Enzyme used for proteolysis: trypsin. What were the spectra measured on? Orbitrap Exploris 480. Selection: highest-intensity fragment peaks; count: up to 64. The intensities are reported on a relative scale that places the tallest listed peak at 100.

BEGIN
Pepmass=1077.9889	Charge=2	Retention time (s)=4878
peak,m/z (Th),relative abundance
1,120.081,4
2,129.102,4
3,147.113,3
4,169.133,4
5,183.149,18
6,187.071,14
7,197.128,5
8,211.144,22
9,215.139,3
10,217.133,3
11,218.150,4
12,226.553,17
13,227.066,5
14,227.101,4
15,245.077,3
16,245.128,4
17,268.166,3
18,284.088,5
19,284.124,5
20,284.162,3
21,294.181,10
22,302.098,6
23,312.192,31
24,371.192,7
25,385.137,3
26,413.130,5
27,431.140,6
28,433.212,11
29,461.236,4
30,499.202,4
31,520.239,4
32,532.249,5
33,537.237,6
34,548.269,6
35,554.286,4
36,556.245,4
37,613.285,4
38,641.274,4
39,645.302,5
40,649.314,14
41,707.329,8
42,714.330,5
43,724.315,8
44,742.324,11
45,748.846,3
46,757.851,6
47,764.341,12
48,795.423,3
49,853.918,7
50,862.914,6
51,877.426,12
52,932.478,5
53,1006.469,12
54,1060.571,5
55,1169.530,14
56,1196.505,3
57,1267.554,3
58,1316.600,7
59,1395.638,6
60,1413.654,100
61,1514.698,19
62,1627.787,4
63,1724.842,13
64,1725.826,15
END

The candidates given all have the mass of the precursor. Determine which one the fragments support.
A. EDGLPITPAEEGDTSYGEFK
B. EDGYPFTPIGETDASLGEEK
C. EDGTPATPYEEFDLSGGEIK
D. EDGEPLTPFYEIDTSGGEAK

Choice D, EDGEPLTPFYEIDTSGGEAK.

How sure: 0.99
Marked peaks: 147.11 = y1 +K | 218.15 = y2 +A | 461.24 = y5 +GGE | 548.27 = y6 +S | 649.31 = y7 +T | 764.34 = y8 +D | 877.43 = y9 +I | 1006.47 = y10 +E | 1169.53 = y11 +Y | 1316.60 = y12 +F | 1413.65 = y13 +P | 707.33 = y13(2+) | 1514.70 = y14 +T | 757.85 = y14(2+) | 1627.79 = y15 +L | 1724.84 = y16 +P | 862.91 = y16(2+) | 245.08 = b2 +ED | 302.10 = b3 +G | 431.14 = b4 +E | 641.27 = b6 +PL | 742.32 = b7 +T | 129.10 = y1-H2O | 1395.64 = y13-H2O | 748.85 = y14-H2O(2+) | 853.92 = y16-H2O(2+) | 227.07 = b2-H2O | 284.09 = b3-H2O | 413.13 = b4-H2O | 724.32 = b7-H2O | 613.29 = a6 | 714.33 = a7 | 183.15 = int. PL-CO | 187.07 = int. GE | 197.13 = int. LT-H2O | 211.14 = int. PL | 215.14 = int. LT | 217.13 = int. PF-CO | 227.10 = int. EP | 245.13 = int. PF | 284.12 = int. GEP | 294.18 = int. PLT-H2O | 312.19 = int. PLT | 537.24 = int. PFYE | 120.08 = immonium F